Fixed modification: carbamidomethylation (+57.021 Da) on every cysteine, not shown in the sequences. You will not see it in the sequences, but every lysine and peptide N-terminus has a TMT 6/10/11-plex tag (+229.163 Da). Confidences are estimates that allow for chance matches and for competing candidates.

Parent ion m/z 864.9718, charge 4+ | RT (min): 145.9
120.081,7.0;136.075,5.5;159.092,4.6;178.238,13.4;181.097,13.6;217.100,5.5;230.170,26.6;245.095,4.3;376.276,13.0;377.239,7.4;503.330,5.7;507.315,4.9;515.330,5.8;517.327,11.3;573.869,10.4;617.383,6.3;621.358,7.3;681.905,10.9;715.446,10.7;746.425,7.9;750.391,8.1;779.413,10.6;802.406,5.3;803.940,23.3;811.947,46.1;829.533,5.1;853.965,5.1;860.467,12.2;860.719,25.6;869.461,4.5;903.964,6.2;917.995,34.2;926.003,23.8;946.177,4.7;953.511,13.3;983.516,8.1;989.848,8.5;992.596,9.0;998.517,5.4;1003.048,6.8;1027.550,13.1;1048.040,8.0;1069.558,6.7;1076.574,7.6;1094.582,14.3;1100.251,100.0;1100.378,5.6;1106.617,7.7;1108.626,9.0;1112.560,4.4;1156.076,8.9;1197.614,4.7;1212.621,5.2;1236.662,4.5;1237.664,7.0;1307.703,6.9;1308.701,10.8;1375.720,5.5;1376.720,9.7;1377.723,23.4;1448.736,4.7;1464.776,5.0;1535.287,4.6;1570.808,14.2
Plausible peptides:
1) FLGKELSEEDLDAVVRQATFENMK (99%)
Modified residues: only the fixed ones; Precursor mass error: +0.1 ppm; Matched intensity: 50%; Bonds covered: 18 of 23; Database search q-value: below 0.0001; Organism: Felis catus; Precursor neutral mass: 3455.858 Da
Annotation: y1 at 376.28; y2 at 507.32; y3 at 621.36; y6 at 998.52; y7 at 1069.56; y8 at 1197.61; y12²⁺ at 811.95; y13²⁺ at 869.46; y14²⁺ at 926.00; y15²⁺ at 983.52; y16²⁺ at 1048.04; y17²⁺ at 1112.56; y18²⁺ at 1156.08; y19²⁺ at 1212.62; y22³⁺ at 989.85; y23³⁺ at 1027.55; b1 at 377.24; b5²⁺ at 517.33; b6²⁺ at 573.87; b7²⁺ at 617.38; b8²⁺ at 681.91; b9²⁺ at 746.43; b10²⁺ at 803.94; b12²⁺ at 918.00; b13²⁺ at 953.51; b14²⁺ at 1003.05; b21³⁺ at 946.18; prec-NH3⁴⁺ at 860.72; immonium F at 120.08; cleaved tag at 230.17

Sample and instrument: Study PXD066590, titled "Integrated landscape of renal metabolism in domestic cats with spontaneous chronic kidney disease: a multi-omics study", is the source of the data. Sample origin: Felis catus. Recorded for this sample: material: kidney medulla. enzyme=trypsin. The peptides were measured on Orbitrap Fusion Lumos.